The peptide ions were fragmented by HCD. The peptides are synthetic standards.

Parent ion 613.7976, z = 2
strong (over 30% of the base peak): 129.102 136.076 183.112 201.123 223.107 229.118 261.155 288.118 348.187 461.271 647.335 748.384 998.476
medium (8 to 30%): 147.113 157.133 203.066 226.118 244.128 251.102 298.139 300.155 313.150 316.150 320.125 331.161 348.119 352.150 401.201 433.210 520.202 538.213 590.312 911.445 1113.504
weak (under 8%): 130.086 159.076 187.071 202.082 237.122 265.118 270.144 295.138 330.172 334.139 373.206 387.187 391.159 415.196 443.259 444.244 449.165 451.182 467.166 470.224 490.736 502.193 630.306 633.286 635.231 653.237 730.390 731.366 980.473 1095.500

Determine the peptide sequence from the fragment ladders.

Taking the precursor at m/z 613.7976 with its charge of 2+, we get a neutral mass of 1225.581 Da.

With water plus a proton (19.018) as the starting point, the y ladder from the C-terminus reads:
y1 147.113: +128.095 = K
y2 261.155: +114.042 = N
y3 348.187: +87.032 = S
y4 461.271: +113.084 = L/I
y5 590.312: +129.041 = E
y6 647.335: +57.023 = G
y7 748.384: +101.049 = T
y8 911.445: +163.061 = Y
y9 998.476: +87.031 = S
y10 1113.504: +115.028 = D
MH+ minus the last y ion: 113.08 = L/I

b ladder, read from the N-terminal end, beginning with a proton (1.007):
b2 229.118: +228.111 = possibly D + L/I, or E + V, or M + P (order not shown)
b3 316.150: +87.032 = S

The peptide in the match is LDSYTGEISNK, at 1225.583 Da by calculation. The steps do not tell L from I, so the letters chosen there are not shown by the ladders.

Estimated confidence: near certain, 99%
Assignments: 147.113 = y1, 261.155 = y2, 348.187 = y3, 461.271 = y4, 590.312 = y5, 647.335 = y6, 748.384 = y7, 911.445 = y8, 998.476 = y9, 1113.504 = y10, 229.118 = b2, 316.150 = b3, 129.102 = y1-H2O, 130.086 = y1-NH3, 244.128 = y2-NH3, 331.161 = y3-NH3, 443.259 = y4-H2O, 444.244 = y4-NH3, 630.306 = y6-NH3, 980.473 = y9-H2O, 490.736 = y9-H2O++, 1095.500 = y10-H2O, 298.139 = b3-H2O, 201.123 = a2, 159.076 = TG internal, 187.071 = GE internal, 202.082 = SN internal, 203.066 = DS internal, 223.107 = SY-CO internal, 237.122 = YT-CO internal, 251.102 = SY internal, 265.118 = YT internal, 288.118 = TGE internal, 300.155 = GEI internal, 334.139 = SYT-H2O internal, 352.150 = SYT internal, 387.187 = GEIS internal, 401.201 = TGEI internal, 451.182 = YTGE internal, 136.076 = imm Y